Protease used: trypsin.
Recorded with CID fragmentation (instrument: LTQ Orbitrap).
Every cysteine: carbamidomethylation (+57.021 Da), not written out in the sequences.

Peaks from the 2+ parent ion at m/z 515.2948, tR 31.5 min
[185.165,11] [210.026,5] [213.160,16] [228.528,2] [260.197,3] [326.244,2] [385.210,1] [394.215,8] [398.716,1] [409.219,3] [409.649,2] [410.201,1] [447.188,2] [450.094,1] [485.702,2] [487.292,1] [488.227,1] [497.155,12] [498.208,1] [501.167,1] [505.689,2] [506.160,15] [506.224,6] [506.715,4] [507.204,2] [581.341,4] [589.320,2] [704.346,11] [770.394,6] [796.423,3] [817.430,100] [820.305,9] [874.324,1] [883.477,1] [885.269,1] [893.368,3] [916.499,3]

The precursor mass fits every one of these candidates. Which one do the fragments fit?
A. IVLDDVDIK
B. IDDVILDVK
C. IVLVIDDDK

Option A. Ion matches (b and y): 10 for A, 2 for B and 7 for C.

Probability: 0.99
Ions assigned: 185.165 (a2), 213.160 (b2), 260.197 (y2), 326.244 (b3), 409.219 (y7^2), 589.320 (y5), 704.346 (y6), 770.394 (b7), 817.430 (y7), 883.477 (b8), 916.499 (y8)